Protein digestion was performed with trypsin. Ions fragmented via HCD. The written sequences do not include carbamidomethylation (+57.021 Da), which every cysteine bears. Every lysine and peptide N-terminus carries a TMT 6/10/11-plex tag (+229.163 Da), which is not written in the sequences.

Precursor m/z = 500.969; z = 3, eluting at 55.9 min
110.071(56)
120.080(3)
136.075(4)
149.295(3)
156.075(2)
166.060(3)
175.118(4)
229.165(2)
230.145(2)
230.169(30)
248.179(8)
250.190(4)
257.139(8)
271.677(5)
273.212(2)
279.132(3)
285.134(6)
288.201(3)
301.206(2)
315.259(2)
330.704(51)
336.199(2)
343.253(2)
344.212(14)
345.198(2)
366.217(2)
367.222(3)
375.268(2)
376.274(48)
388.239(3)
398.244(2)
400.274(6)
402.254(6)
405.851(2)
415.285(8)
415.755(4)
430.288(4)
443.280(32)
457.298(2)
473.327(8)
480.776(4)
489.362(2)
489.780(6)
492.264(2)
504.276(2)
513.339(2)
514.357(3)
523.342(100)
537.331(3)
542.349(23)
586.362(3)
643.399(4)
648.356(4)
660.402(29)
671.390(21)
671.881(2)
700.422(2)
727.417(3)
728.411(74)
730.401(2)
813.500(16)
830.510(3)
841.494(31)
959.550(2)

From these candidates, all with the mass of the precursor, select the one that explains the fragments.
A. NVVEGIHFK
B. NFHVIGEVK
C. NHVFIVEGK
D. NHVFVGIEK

A - NVVEGIHFK.

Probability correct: 99%
Assignments:
- 110.071: imm(H)
- 120.080: imm(F)
- 230.169: tag ion
- 257.139: internal-HF-28
- 285.134: internal-HF
- 330.704: y3^2+
- 344.212: b1
- 376.274: y1
- 415.285: a2
- 415.755: y5^2+
- 443.280: b2
- 480.776: b7-18^2+
- 489.780: b7^2+
- 514.357: a3
- 523.342: y2
- 542.349: b3
- 643.399: a4
- 660.402: y3
- 671.390: b4
- 700.422: a5
- 728.411: b5
- 813.500: a6
- 830.510: y5
- 841.494: b6
- 959.550: y6